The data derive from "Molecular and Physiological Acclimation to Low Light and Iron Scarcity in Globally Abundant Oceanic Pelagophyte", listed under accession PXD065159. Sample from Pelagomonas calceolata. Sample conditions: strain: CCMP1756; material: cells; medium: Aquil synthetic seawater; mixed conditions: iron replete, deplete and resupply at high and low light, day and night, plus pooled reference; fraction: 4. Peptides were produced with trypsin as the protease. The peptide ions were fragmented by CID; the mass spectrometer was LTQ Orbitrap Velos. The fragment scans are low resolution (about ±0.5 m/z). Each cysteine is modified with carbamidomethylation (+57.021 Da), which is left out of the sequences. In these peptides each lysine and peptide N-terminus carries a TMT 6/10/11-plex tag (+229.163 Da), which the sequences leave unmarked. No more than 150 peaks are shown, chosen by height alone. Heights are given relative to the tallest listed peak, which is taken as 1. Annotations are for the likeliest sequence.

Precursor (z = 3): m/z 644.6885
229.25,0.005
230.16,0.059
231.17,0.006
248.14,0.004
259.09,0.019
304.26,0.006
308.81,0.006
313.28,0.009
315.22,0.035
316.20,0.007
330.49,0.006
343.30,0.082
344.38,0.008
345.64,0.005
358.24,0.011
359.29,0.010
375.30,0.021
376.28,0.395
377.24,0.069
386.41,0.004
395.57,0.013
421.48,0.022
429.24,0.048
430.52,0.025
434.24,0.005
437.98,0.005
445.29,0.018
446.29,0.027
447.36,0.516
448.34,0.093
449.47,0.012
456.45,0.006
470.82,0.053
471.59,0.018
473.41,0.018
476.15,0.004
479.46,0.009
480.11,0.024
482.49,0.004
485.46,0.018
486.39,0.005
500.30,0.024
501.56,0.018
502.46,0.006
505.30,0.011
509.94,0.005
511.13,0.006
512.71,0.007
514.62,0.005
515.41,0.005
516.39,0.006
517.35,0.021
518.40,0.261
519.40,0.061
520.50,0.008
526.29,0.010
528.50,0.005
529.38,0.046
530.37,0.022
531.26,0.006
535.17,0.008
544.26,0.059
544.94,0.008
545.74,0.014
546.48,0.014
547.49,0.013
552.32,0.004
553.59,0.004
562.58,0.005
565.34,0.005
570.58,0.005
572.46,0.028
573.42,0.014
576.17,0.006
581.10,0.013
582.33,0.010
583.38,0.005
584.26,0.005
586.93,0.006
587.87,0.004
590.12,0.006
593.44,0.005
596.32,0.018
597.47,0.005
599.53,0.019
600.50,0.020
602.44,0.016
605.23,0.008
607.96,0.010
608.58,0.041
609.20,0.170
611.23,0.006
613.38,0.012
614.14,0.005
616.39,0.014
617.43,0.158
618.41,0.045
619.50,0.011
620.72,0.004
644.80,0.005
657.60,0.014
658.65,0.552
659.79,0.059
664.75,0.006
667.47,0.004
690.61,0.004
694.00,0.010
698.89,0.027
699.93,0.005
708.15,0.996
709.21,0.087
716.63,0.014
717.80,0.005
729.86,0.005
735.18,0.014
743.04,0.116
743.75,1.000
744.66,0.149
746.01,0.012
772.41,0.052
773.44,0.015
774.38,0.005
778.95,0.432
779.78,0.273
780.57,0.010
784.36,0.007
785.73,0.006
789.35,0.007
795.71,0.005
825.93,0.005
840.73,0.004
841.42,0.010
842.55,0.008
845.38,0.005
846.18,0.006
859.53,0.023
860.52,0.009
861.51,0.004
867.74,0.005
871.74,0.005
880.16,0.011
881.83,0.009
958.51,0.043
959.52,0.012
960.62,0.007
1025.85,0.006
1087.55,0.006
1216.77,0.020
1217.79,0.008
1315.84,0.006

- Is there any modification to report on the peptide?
  No modifications to list.

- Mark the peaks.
  y1: 376.28
y1 M+1: 377.24
y2-H2O: 429.24
y2: 447.36
y2 M+1: 448.34
b7-H2O 2+: 470.82
y3-H2O: 500.30
y3: 518.40
y3 M+1: 519.40
b8 2+: 544.26
b9 2+: 609.20
y4: 617.43
y4 M+1: 618.41
b10 2+: 658.65
b11-H2O 2+: 698.89
b11 2+: 708.15
b12 2+: 743.75
b5: 772.41
b5 M+1: 773.44
b13 2+: 778.95
b6: 859.53
b6 M+1: 860.52
b7: 958.51
b7 M+1: 959.52
b9: 1216.77
b9 M+1: 1217.79

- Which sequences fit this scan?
  1. QDPAMSVEEVVAAK (confident, 99%)